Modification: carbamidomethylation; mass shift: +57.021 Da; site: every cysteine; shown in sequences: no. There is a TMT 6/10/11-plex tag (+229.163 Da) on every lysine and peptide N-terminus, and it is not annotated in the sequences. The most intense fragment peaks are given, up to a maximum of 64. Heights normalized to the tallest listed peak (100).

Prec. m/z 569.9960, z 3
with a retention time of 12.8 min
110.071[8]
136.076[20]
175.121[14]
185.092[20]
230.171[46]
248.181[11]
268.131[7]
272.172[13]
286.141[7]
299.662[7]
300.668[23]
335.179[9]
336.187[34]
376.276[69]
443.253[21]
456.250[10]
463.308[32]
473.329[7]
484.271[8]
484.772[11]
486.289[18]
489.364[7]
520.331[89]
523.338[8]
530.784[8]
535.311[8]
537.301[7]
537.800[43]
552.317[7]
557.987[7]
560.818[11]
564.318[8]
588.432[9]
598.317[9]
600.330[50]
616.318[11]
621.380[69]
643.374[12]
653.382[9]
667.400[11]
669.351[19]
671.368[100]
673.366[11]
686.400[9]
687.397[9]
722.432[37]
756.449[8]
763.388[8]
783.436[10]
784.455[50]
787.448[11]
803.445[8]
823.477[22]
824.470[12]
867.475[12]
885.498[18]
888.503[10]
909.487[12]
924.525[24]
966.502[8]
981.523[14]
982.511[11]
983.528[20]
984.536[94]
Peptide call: GAQNALTTTTGSK (prob. 99%)
PTMs: only the fixed ones
Formula: C66[13C]8H128N18[15N]2O25
Precursor error: +5.4 ppm
Matched intensity: 49%
Neutral mass: 1706.966 Da
Peak labels: 230.17 [tag ion] | 376.28 [y_1+] | 463.31 [y_2+] | 486.29 [b_3+] | 520.33 [y_3+] | 564.32 [precursor-NH3+++] | 600.33 [b_4+] | 621.38 [y_4+] | 643.37 [a_5+] | 671.37 [b_5+] | 722.43 [y_5+] | 784.46 [b_6+] | 823.48 [y_6+] | 885.50 [b_7+] | 924.53 [y_7+]

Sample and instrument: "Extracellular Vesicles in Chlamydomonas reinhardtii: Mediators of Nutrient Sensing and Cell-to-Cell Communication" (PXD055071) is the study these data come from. The sample comes from Chlamydomonas reinhardtii. Sample conditions: material: extracellular vesicles from culture medium. Enzymatic digestion was performed using trypsin. Spectra from Orbitrap Fusion, fragmentation method HCD.